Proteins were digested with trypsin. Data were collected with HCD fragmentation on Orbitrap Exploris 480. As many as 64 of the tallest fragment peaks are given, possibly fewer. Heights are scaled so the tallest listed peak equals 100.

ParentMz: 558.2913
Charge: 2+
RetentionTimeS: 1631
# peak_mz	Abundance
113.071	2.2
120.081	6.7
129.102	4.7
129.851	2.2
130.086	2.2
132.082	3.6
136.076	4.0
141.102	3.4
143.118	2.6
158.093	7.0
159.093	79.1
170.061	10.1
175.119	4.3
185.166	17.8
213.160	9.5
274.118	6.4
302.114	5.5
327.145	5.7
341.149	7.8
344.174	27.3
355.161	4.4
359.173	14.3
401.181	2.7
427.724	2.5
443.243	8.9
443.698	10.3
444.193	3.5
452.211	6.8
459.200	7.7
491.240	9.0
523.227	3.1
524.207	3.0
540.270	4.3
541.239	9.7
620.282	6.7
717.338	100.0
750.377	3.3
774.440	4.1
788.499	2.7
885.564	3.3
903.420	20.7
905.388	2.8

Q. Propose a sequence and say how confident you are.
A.
  VLWPENMAR 99%

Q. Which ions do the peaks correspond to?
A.
158.093,y1-NH3
159.093,imm. W
175.119,y1
185.166,a2
213.160,b2
341.149,int PEN
359.173,y6++
443.698,y7-NH3++
452.211,y7++
491.240,y4
620.282,y5
717.338,y6
903.420,y7

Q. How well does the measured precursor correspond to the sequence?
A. The m/z should be 558.2870 in theory, so the error is +7.8 ppm.

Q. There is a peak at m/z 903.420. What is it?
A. The identity of the m/z 903.420 peak is y7: the last 7 residues (WPENMAR), charge 1+.

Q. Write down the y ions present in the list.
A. y1, y4, y5, y6 and y7.

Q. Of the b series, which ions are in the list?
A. b2.